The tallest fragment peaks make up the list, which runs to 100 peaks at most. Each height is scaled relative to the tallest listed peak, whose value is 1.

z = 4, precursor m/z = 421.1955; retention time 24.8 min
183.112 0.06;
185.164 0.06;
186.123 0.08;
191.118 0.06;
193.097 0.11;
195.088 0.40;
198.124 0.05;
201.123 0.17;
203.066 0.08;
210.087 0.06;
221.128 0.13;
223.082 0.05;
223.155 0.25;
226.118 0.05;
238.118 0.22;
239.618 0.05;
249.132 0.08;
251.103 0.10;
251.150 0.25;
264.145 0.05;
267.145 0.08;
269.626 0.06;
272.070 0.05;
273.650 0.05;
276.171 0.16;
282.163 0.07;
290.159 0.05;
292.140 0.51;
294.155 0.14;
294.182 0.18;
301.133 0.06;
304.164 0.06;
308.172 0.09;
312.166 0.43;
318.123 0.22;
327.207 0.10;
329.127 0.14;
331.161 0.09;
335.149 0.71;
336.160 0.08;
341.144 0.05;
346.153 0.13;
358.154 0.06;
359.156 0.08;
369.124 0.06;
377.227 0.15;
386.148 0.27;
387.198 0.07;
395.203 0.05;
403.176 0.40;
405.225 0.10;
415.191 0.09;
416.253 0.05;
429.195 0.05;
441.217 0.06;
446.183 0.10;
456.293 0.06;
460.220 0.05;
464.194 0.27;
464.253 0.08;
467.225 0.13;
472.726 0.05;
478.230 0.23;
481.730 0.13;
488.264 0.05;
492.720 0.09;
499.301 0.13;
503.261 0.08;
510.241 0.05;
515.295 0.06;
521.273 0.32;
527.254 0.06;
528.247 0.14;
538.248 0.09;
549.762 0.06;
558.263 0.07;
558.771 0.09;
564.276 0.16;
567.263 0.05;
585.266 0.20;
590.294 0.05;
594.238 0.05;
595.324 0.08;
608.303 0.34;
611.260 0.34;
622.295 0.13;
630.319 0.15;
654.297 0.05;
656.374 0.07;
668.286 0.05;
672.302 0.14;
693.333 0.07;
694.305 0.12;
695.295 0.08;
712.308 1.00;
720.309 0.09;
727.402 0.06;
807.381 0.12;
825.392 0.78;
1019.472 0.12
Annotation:
ion	m/z
y2 +C(cam)R	335.149
y3 +E	464.194
y4 +F	611.260
y5 +T	712.308
y6 +L	825.392
y7^2 +H	481.730
y8 +G	1019.472
y8^2	510.241
y9^2 +P	558.771
b1 +(cam)-K	186.123
b2 +C(cam)	346.153
b3 +G	403.176
b6 +YPG	720.309
y2-NH3	318.123
y3-H2O	446.183
y4-NH3	594.238
y6-H2O	807.381
y7-H2O^2	472.726
y9-H2O^2	549.762
b2-NH3	329.127
b3-NH3	386.148
b9-H2O^2	527.254
int PGH	292.140
int GHL	308.172
int PGHL	405.225
Putative peptide: (cam)-KC(cam)GYPGHLTFEC(cam)R, 55% / K(cam)C(cam)GYPGHLTFEC(cam)R, 30%
The doubt is over which residue is modified.
Observed mass: 1680.753 Da

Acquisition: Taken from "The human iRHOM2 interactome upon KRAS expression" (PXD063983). The analysed material came from Homo sapiens. Conditions of this sample: material: cells (anti-HA immunoprecipitate); genotype: HA-iRhom2 wild type; treatment: GFP control; medium: DMEM high glucose with 10% FBS; extract: anti-HA pull-down, on-bead tryptic digest. The enzyme used for digestion was trypsin. The instrument in this experiment was Q Exactive; ions were fragmented by HCD.